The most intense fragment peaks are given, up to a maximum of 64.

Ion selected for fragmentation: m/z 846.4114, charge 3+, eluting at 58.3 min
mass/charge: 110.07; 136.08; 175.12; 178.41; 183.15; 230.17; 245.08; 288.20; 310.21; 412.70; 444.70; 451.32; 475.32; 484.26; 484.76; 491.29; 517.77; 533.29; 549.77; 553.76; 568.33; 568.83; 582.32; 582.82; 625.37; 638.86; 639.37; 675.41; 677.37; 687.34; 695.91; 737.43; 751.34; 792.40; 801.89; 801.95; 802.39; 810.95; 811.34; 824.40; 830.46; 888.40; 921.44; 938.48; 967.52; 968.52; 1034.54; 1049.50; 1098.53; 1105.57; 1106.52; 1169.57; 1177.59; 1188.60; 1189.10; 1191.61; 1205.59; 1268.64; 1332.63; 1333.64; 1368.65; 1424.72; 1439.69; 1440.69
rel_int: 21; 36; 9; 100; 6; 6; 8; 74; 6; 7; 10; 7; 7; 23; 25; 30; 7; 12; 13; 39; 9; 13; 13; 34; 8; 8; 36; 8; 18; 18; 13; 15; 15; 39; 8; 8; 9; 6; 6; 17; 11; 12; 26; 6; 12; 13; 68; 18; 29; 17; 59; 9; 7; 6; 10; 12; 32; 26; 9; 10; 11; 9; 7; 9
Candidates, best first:
1. [TMTpro]-WWDEQGVYAPLHSM[Oxidation]NDLR: 99%
Theoretical neutral mass: 2536.2130 Da
Precursor error: -0.2 ppm
Backbone bonds with an ion: 13 of 17
Precursor neutral mass: 2536.212 Da
Residues whose order the peaks leave open: P10-L11, S13-D16
Explained peaks: imm. H at 110.07, imm. Y at 136.08, y1 at 175.12, internal DE at 245.08, y2 at 288.20, y7-CH4SO++ at 412.70, y7++ at 444.70, b1 at 491.29, y9-CH4SO++ at 517.77, y9++ at 549.77, b2 at 677.37, y6-CH4SO at 687.34, y6 at 751.34, b3 at 792.40, y7-CH4SO at 824.40, y7 at 888.40, b4 at 921.44, y9-CH4SO at 1034.54, b5 at 1049.50, y9 at 1098.53, y10-CH4SO at 1105.57, b6 at 1106.52, y10 at 1169.57, a7 at 1177.59, b7 at 1205.59, y11-CH4SO at 1268.64, y11 at 1332.63, y11 13C at 1333.64, b8 at 1368.65, y13-CH4SO at 1424.72, b9 at 1439.69, b9 13C at 1440.69

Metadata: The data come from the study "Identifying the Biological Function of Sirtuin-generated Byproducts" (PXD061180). Species: Homo sapiens. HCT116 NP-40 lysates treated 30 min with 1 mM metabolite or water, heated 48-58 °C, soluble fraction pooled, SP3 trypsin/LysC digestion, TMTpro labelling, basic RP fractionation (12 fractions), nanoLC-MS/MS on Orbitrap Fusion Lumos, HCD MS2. Recorded for this sample: strain: HCT116; material: cell lysate; extract: soluble fraction after 48-58 °C heat gradient; multiplexed treatments: water control, O-acetyl-ADP-ribose, ADP-ribose, nicotinamide, NAD, AMP (1 mM each). Digestion protease: trypsin. MS/MS on Orbitrap Fusion Lumos, fragmentation by HCD.